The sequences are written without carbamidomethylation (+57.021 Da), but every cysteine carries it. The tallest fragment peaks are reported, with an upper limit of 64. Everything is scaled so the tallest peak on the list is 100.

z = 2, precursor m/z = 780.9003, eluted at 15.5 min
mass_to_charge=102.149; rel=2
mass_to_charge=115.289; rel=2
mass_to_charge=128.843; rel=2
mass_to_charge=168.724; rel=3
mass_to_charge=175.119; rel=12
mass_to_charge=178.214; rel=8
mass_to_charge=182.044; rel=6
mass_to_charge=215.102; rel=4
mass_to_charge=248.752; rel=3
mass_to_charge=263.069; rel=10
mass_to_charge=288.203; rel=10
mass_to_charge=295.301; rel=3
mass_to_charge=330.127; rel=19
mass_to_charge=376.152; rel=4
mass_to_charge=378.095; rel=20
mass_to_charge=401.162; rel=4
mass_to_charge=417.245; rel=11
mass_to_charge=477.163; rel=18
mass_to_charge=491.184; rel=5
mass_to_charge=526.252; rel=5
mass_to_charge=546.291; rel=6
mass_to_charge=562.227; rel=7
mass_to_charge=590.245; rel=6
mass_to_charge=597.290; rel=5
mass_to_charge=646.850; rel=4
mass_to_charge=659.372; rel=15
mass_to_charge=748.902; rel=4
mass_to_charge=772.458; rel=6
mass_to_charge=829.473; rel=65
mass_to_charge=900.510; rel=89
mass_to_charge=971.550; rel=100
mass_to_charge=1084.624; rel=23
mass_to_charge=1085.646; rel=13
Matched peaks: y1 at 175.119 | y2 at 288.203 | y3 at 417.245 | y4 at 546.291 | y5 at 659.372 | y6 at 772.458 | y7 at 829.473 | y8 at 900.510 | y9 at 971.550 | y10 at 1084.624 | b2 at 215.102 | b3 at 330.127 | b4 at 477.163 | b5 at 590.245 | b5-CH4SO at 526.252 | b6-CH4SO at 597.290 | parent-CH4SO++ at 748.902 | DM[Oxidation] internal at 263.069 | DM[Oxidation]L internal at 376.152 | DDM[Oxidation] internal at 378.095
Peptide call: VDDM[Oxidation]LAAGLLEELR
Match probability: 0.99
Next best: none close
PTMs: oxidation on M4
Formula: C66H113N17O24S
Precursor error: -0.3 ppm
Explained intensity: 87%
Cleavages seen: 12 of 13
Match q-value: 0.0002
Observed mass: 1559.786 Da
Order not fixed by the main ion series: V1-D2

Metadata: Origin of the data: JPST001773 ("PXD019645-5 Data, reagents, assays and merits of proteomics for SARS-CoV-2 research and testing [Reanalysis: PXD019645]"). Enzyme: trypsin. Analysis was carried out on Orbitrap Fusion Lumos.